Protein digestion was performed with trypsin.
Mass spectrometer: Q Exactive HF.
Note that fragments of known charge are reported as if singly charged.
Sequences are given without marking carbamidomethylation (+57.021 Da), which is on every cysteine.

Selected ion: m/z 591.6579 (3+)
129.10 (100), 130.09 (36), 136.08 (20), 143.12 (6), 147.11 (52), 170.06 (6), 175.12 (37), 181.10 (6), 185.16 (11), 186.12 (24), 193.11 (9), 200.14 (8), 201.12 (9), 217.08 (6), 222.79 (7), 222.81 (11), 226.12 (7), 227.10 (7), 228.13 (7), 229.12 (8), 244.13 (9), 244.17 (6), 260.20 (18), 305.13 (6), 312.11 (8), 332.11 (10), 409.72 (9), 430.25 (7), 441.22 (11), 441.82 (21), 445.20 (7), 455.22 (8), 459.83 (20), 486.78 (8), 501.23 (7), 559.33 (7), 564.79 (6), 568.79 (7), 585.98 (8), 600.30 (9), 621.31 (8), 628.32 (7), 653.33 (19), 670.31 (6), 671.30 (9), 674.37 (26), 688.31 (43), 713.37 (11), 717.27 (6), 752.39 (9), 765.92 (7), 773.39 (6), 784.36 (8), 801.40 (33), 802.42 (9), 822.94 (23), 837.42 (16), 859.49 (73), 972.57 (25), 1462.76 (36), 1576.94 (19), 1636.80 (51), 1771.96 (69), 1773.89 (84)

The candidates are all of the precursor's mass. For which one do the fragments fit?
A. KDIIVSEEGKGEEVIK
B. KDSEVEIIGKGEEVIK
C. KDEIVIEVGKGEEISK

B
Counting the matched b and y ions gives 7 for A, 11 for B and 3 for C.

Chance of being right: 99%
What each peak is: 129.10 = y1-H2O, 130.09 = y1-NH3, 147.11 = y1, 226.12 = b2-H2O, 227.10 = b2-NH3, 244.13 = b2, 260.20 = y2, 332.11 = int DSE, 430.25 = y8 2+, 486.78 = y9 2+, 585.98 = prec-NH3 3+, 670.31 = b6-H2O, 674.37 = y6, 688.31 = b6, 784.36 = b7-NH3, 801.40 = b7, 822.94 = y15 2+, 859.49 = y8, 972.57 = y9